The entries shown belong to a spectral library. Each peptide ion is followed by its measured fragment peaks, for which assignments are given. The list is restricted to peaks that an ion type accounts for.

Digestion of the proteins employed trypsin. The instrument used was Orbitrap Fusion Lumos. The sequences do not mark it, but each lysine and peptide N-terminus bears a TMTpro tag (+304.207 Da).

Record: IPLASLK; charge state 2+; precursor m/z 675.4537
211.144 | 3 "int PL"
282.180 | 3 "int PLA"
305.214 | 28 "whole tag"
369.213 | 3 "int PLAS"
390.304 | 45 "a_1"
418.299 | 99 "b_1"
451.320 | 36 "y_1"
564.404 | 11 "y_2"
651.437 | 20 "y_3"
699.474 | 7 "b_4"
722.474 | 18 "y_4"
786.506 | 5 "b_5"
835.558 | 4 "y_5"
899.584 | 3 "b_6"
914.599 | 5 "y_6-H2O"
932.610 | 100 "y_6"
Confidence in the match: 0.99

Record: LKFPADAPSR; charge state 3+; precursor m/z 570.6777
284.124 | 3 "int PAD"
305.214 | 11 "whole tag"
342.177 | 11 "y_3-NH3"
355.160 | 2 "int PADA"
359.204 | 8 "y_3"
390.302 | 3 "a_1"
418.298 | 9 "b_1"
425.803 | 11 "b_2²⁺"
430.240 | 100 "y_4"
499.338 | 9 "b_3²⁺"
545.267 | 3 "y_5"
640.896 | 25 "b_6²⁺"
641.399 | 25 "b_6²⁺ 13C"
676.412 | 6 "b_7²⁺"
713.356 | 17 "y_7"
860.429 | 7 "y_8"
Confidence in the match: 0.99

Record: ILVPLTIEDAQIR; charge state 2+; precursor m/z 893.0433
175.118 | 15 "y_1"
271.176 | 5 "y_2-NH3"
288.202 | 3 "y_2"
294.180 | 4 "int PLT-H2O"
305.214 | 20 "whole tag"
312.191 | 5 "int PLT"
390.303 | 37 "a_1"
399.233 | 2 "y_3-NH3"
416.260 | 3 "y_3"
418.298 | 94 "b_1"
487.297 | 87 "y_4"
503.386 | 6 "a_2"
531.382 | 100 "b_2"
554.318 | 3 "int PLTIE"
585.298 | 3 "y_5-NH3"
602.324 | 18 "y_5"
602.455 | 13 "a_3"
630.450 | 97 "b_3"
669.343 | 6 "int PLTIED"
731.367 | 4 "y_6"
840.586 | 6 "b_5"
844.449 | 5 "y_7"
923.622 | 2 "b_6-H2O"
941.634 | 4 "b_6"
945.496 | 6 "y_8"
1058.579 | 3 "y_9"
1059.583 | 4 "y_9 13C"
1137.623 | 3 "y_10-H2O"
1138.616 | 7 "y_10-NH3"
1155.633 | 85 "y_10"
1254.702 | 16 "y_11"
1298.789 | 3 "b_9"
1367.785 | 26 "y_12"
1480.865 | 3 "b_11-NH3"
Confidence in the match: 0.99

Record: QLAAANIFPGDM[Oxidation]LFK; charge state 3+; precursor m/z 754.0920
120.081 | 20 "imm(F)"
257.125 | 11 "int AAN"
270.108 | 20 "int PGD"
417.144 | 36 "int PGDM[Oxidation]"
433.273 | 29 "b_1"
451.319 | 96 "y_1"
530.224 | 14 "int PGDM[Oxidation]L"
532.306 | 12 "y_7-CH4SO²⁺"
546.357 | 33 "b_2"
564.309 | 74 "y_7²⁺"
598.388 | 75 "y_2"
617.397 | 46 "b_3"
688.432 | 44 "b_4"
711.472 | 24 "y_3"
759.468 | 49 "b_5"
794.506 | 10 "y_4-CH4SO"
845.519 | 11 "a_6"
873.510 | 100 "b_6"
986.594 | 42 "b_7"
1063.615 | 43 "y_7-CH4SO"
1127.610 | 34 "y_7"
1133.662 | 17 "b_8"
Confidence in the match: 0.99

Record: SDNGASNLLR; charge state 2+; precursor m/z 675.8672
175.119 | 35 "y_1"
271.176 | 9 "y_2-NH3"
288.202 | 9 "y_2"
305.214 | 5 "whole tag"
315.166 | 3 "int SNL"
384.260 | 3 "y_3-NH3"
392.246 | 9 "b_1"
401.287 | 6 "y_3"
498.301 | 6 "y_4-NH3"
507.273 | 29 "b_2"
515.329 | 5 "y_4"
602.361 | 6 "y_5"
621.314 | 7 "b_3"
666.863 | 19 "parent-H2O²⁺"
667.355 | 19 "parent-NH3²⁺"
678.338 | 17 "b_4"
721.377 | 4 "a_5"
730.419 | 11 "y_7"
749.374 | 18 "b_5"
818.396 | 8 "b_6-H2O"
826.451 | 3 "y_8-H2O"
827.439 | 12 "y_8-NH3"
836.406 | 12 "b_6"
844.461 | 100 "y_8"
932.439 | 4 "b_7-H2O"
942.468 | 3 "y_9-NH3"
950.449 | 32 "b_7"
959.487 | 12 "y_9"
1035.534 | 5 "a_8"
1063.533 | 17 "b_8"
Confidence in the match: 0.99